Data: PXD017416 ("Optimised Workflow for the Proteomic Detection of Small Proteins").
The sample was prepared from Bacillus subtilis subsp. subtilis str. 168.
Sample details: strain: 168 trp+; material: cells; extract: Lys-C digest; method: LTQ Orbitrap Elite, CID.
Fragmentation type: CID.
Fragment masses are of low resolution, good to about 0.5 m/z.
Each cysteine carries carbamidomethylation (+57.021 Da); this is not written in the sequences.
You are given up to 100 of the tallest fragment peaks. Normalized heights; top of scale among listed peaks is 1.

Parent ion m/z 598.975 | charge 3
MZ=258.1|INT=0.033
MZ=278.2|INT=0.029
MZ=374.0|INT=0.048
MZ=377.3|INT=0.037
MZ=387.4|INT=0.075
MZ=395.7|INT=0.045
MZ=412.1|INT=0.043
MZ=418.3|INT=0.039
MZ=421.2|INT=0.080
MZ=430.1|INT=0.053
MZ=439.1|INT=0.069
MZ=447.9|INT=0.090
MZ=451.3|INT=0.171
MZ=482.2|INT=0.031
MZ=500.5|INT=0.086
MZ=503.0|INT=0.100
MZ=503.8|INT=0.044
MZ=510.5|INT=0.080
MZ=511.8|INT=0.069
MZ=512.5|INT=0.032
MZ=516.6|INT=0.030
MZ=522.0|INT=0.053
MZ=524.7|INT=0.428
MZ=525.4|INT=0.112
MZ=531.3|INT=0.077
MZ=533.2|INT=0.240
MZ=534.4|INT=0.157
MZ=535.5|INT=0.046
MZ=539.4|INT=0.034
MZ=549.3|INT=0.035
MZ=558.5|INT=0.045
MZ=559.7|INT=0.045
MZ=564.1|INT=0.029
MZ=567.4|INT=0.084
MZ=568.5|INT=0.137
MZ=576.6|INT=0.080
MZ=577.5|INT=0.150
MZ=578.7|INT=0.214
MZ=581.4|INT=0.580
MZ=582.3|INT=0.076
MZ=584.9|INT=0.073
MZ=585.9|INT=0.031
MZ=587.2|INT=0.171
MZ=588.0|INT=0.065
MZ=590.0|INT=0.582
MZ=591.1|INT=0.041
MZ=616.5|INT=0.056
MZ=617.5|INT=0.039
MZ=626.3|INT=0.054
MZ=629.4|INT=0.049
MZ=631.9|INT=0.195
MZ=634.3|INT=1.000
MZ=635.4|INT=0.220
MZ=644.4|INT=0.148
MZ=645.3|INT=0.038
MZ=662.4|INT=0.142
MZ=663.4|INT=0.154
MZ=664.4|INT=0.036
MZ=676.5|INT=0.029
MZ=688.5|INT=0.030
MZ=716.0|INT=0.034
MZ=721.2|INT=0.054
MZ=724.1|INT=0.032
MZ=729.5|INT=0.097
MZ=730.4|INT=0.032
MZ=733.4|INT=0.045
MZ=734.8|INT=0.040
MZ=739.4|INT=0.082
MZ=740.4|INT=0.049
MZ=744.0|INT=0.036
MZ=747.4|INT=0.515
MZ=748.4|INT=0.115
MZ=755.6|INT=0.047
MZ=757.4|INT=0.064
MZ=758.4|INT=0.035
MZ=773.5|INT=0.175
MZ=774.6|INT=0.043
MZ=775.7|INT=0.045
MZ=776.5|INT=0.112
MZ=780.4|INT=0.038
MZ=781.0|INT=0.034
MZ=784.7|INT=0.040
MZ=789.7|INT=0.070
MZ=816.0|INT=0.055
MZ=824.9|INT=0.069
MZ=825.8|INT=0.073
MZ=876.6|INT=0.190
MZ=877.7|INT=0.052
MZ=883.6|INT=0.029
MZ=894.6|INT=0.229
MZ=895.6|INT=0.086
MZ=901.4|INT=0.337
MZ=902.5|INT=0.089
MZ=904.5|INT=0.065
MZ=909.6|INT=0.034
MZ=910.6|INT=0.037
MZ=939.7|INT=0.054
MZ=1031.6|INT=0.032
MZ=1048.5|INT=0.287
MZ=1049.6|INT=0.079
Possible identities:
1) [Carbamyl]-TKEEIEQFLTDSLAK	75%
Observed mass: 1793.903 Da
Matched peaks: y4 (418.3), y8(2+) (447.9), b7(2+) (451.3), y9-H2O(2+) (503.0), y9(2+) (511.8), b8(2+) (524.7), b4 (531.3), y10-H2O(2+) (567.4), b9(2+) (581.4), b5-H2O (626.3), b10(2+) (631.9), y6 (634.3), y6+i (635.4), b5 (644.4), b5+i (645.3), y7 (747.4), y7+i (748.4), b6 (773.5), b6+i (774.6), y8 (894.6), y8+i (895.6), b7 (901.4), b7+i (902.5), b8 (1048.5), b8+i (1049.6)